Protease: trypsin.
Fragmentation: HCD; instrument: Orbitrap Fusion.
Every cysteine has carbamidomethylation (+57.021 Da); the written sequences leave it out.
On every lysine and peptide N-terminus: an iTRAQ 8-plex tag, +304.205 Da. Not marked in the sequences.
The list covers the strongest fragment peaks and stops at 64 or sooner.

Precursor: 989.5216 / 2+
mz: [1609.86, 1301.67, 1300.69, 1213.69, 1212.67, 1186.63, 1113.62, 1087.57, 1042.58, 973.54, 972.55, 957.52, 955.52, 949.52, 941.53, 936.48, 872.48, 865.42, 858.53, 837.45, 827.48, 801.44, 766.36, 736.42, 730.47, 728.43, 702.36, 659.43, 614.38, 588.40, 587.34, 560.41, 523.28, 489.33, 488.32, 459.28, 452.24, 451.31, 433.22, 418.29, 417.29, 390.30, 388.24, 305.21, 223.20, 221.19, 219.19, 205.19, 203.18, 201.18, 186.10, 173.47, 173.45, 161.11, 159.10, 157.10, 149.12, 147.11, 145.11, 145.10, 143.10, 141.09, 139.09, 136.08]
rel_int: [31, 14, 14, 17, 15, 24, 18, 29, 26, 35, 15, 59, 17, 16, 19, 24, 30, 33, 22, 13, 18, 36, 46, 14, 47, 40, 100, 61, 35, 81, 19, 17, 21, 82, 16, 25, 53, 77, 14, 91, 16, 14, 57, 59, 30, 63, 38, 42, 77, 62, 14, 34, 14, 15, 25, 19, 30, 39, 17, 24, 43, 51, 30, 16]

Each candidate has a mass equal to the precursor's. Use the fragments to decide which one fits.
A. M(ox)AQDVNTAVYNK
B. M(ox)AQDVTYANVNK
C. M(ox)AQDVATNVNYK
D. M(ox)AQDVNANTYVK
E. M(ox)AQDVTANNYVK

The answer is C, M(ox)AQDVATNVNYK.

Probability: 99%
Ion assignments: 451.31 [y_1 +K], 614.38 [y_2 +Y], 728.43 [y_3 +N], 827.48 [y_4 +V], 941.53 [y_5 +N], 1042.58 [y_6 +T], 1113.62 [y_7 +A], 1212.67 [y_8 +V], 452.24 [b_1 +M(ox)], 523.28 [b_2 +A], 766.36 [b_4 +QD], 865.42 [b_5 +V], 936.48 [b_6 +A], 459.28 [b_2-64], 587.34 [b_3-64], 702.36 [b_4-64], 1087.57 [b_8-64], 1186.63 [b_9-64], 957.52 [prec-64^2+], 136.08 [immonium Y], 305.21 [cleaved tag]